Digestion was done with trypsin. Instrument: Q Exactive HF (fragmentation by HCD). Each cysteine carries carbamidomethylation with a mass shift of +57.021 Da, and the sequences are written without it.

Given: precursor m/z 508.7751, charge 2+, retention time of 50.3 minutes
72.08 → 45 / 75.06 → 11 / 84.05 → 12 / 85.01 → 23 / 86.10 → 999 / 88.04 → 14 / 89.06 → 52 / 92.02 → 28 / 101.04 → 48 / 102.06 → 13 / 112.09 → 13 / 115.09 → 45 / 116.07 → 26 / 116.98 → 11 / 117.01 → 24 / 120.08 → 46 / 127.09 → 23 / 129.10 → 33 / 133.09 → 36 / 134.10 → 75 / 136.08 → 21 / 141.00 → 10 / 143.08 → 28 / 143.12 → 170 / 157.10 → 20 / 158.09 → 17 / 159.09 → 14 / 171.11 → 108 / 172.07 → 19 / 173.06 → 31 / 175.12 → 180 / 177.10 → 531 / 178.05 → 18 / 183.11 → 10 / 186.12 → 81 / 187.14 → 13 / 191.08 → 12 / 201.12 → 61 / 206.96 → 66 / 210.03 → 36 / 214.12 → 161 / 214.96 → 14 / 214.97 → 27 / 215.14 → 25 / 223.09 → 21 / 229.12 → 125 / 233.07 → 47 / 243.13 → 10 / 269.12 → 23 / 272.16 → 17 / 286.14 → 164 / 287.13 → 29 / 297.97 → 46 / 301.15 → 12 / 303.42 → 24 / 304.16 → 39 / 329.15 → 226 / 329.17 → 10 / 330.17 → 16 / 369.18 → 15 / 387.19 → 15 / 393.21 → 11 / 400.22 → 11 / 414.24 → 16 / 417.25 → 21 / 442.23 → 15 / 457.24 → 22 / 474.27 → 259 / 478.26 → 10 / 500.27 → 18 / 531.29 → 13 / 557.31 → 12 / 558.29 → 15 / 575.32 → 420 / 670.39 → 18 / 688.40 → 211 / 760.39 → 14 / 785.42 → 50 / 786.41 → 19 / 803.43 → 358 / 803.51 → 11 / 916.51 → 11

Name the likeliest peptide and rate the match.
[Carbamyl]-GIDLTGLER - highly likely, 85%

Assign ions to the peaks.
ion	m/z
imm(E-H2O)	84.05
imm(L/I)	86.10
imm(D)	88.04
b1	101.04
imm(E)	102.06
imm(R-NH3)	112.09
int. GL-CO	143.12
y1-NH3	158.09
int. GL	171.11
y1	175.12
a2	186.12
int. LT-CO	187.14
int. ID-CO	201.12
b2	214.12
int. LT	215.14
int. ID	229.12
int. LE	243.13
int. LTG	272.16
y2-NH3	287.13
a3	301.15
y2	304.16
b3	329.15
int. DLT	330.17
int. DLTG	387.19
y7-H2O 2+	393.21
y3-NH3	400.22
a4	414.24
y3	417.25
b4	442.23
y4-NH3	457.24
y4	474.27
y5-H2O	557.31
y5-NH3	558.29
y5	575.32
y6-H2O	670.39
y6	688.40
y7-H2O	785.42
y7-NH3	786.41
y7	803.43
y8	916.51